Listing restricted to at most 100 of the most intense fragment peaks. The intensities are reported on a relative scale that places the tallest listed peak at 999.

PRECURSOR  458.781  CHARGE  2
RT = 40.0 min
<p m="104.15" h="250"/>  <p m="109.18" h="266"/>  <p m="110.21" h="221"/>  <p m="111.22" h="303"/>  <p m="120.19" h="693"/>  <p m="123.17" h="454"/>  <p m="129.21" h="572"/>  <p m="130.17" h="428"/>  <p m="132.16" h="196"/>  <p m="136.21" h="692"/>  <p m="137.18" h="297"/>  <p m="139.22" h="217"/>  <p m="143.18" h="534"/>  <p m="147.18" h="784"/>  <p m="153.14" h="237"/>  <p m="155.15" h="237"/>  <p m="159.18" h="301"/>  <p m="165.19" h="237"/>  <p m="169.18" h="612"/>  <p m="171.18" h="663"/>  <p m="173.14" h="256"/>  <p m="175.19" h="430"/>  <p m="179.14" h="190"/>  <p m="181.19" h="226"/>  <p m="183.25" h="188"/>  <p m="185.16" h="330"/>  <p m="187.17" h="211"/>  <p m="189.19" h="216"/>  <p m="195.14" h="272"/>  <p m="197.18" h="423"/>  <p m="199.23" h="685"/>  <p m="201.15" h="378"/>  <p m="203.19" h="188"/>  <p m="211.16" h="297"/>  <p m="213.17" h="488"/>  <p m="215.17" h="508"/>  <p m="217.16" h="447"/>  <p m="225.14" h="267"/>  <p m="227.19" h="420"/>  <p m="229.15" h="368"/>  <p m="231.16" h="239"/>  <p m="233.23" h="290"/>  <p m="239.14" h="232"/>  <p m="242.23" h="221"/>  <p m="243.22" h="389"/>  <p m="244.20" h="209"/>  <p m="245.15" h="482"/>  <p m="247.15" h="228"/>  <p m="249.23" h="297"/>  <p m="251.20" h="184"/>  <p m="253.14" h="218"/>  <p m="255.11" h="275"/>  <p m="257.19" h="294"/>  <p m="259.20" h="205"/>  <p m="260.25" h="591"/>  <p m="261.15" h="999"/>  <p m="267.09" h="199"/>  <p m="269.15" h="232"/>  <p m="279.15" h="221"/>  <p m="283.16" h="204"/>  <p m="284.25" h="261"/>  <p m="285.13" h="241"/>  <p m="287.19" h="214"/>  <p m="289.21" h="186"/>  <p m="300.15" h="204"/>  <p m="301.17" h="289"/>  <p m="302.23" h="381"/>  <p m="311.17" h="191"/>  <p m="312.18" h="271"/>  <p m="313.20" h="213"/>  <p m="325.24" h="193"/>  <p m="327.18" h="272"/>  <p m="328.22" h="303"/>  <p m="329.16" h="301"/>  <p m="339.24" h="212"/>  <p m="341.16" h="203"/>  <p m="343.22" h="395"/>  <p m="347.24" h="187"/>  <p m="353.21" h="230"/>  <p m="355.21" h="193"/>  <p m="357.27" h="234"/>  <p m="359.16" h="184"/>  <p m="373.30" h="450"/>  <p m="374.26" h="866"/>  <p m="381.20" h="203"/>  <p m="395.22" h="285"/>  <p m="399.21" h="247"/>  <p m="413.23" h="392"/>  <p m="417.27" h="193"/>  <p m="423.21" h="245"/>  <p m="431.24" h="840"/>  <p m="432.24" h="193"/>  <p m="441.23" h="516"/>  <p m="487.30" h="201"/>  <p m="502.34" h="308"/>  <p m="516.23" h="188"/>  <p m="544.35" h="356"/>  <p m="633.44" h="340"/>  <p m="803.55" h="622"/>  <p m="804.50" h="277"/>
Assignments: 104.15 -> imm(M) | 143.18 -> a2 | 147.18 -> y1 | 153.14 -> b2-H2O | 171.18 -> b2 | 242.23 -> y2-H2O | 260.25 -> y2 | 284.25 -> b3 | 373.30 -> y3 | 502.34 -> y4 | 544.35 -> b5 | 633.44 -> y5 | 803.55 -> y7 | 804.50 -> y7 13C
Candidate: LGLMEIIK
How sure: highly likely
Could also be: nothing close
Modifications: none
Formula: C42H77N9O11S
Calculated monoisotopic mass: 915.5463 Da
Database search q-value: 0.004
Measured neutral mass: 915.547 Da
Stretches of unproven order: none

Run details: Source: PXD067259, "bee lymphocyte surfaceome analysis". Sample from Apis mellifera. Experimental condition: material: hemocytes; extract: cell-surface tryptic shaving peptides. The proteins underwent trypsin digestion. The spectra come from Orbitrap Exploris 240, and fragmentation was by HCD. Expect fragment mass errors of up to 0.5 m/z.